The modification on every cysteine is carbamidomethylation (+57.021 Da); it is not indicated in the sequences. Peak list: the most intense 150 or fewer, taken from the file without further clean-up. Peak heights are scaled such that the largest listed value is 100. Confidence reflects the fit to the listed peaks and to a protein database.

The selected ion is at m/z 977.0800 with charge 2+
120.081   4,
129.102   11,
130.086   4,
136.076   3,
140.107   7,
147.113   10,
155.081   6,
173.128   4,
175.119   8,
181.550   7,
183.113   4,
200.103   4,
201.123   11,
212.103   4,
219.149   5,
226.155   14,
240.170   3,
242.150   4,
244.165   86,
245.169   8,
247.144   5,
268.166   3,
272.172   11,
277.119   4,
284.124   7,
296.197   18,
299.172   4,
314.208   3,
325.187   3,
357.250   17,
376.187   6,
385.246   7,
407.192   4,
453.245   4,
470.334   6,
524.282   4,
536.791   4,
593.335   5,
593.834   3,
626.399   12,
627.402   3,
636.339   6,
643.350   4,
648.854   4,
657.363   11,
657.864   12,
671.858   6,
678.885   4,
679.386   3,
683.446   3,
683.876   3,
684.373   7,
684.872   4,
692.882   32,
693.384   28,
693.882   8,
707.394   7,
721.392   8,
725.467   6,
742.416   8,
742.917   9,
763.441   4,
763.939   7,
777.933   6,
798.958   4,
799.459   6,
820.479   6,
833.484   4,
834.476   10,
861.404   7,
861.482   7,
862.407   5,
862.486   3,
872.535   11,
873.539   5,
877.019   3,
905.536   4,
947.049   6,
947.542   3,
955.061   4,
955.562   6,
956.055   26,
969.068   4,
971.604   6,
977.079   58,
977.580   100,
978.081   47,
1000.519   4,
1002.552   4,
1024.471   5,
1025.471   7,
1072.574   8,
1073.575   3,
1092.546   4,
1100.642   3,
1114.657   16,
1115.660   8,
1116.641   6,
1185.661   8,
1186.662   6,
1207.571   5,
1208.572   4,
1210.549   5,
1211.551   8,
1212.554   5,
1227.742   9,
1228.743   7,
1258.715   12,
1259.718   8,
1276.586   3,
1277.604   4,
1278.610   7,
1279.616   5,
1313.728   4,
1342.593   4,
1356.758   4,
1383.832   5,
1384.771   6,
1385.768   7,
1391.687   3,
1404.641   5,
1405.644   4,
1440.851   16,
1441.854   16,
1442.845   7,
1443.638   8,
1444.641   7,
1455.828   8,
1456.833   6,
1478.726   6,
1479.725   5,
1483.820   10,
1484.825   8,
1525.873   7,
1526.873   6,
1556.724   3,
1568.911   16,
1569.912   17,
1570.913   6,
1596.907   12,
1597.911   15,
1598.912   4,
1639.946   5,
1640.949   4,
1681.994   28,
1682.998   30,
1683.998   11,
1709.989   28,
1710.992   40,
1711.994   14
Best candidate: unknown
Observed mass: 1952.145 Da

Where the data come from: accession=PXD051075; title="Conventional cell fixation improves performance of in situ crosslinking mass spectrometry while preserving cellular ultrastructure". Species listed for the study: Escherichia coli and Homo sapiens. Conditions of this sample: strain: A549; material: cells; treatment: 4% formaldehyde fixation; dose: 1 mM labeling reagent; time: 30 min labeling; medium: Ham's F-12K with 10% FBS. Peptides were produced with trypsin as the protease. Precursors were fragmented using HCD; instrument: Orbitrap Eclipse.